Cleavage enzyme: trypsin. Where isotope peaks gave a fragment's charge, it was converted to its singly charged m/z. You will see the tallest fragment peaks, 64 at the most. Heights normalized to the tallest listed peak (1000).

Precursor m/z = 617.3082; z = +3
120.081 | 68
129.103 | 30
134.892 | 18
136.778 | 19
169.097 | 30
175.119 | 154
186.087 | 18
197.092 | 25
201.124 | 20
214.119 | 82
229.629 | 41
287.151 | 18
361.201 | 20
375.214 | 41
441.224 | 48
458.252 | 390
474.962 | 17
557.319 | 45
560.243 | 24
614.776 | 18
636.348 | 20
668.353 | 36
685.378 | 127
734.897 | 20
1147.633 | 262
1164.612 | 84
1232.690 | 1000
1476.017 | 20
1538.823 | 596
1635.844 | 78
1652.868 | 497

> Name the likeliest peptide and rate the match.
VNAFRPLT[Phospho]ADQVPWR 0.99

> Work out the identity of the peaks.
y1: 175.119
y2: 361.201
y3: 458.252
y3++: 229.629
y4: 557.319
b2: 214.119
b6: 685.378
y3-NH3: 441.224
y10-H3PO4: 1164.612
y13-H3PO4: 1538.823
y14-H3PO4: 1652.868
b2-NH3: 197.092
b6-NH3: 668.353
int(NA): 186.087
int(AFR): 375.214
immonium F: 120.081

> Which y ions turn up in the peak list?
y1, y2, y3 and y4.